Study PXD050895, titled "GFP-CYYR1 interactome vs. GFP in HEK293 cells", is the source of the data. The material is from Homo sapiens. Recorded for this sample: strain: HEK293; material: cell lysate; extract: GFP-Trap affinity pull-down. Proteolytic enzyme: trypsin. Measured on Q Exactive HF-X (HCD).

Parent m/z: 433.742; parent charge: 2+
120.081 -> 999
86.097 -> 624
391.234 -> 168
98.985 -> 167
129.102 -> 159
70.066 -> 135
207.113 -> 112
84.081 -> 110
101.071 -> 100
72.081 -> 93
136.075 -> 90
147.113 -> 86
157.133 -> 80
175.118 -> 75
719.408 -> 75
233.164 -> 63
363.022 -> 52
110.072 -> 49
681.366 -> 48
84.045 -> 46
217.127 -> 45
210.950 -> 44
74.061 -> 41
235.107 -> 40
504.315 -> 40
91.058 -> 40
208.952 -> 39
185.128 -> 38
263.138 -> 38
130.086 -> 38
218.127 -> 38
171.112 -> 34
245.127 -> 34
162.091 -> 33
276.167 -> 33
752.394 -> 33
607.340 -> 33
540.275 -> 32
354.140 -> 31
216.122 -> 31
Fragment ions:
y1 +K: 147.113
y3 +PF: 391.234
y4 +L: 504.315
y6 +SQ: 719.408
b2 +FS: 235.107
y1-H2O: 129.102
y1-NH3: 130.086
a2: 207.113
internal PF: 245.127
P immonium: 70.066
Q-NH3 immonium: 84.045
K-NH3 immonium: 84.081
L/I immonium: 86.097
Q immonium: 101.071
F immonium: 120.081
Best match: FSQLPFK
ID confidence: 99%
Elemental formula: C43H63N9O10
Intensity explained: 68%
Backbone bonds with an ion: 5 of 6
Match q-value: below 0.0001
From protein: NEDD4-binding protein 1 (N4BP1, O75113)
Measured neutral mass: 865.469 Da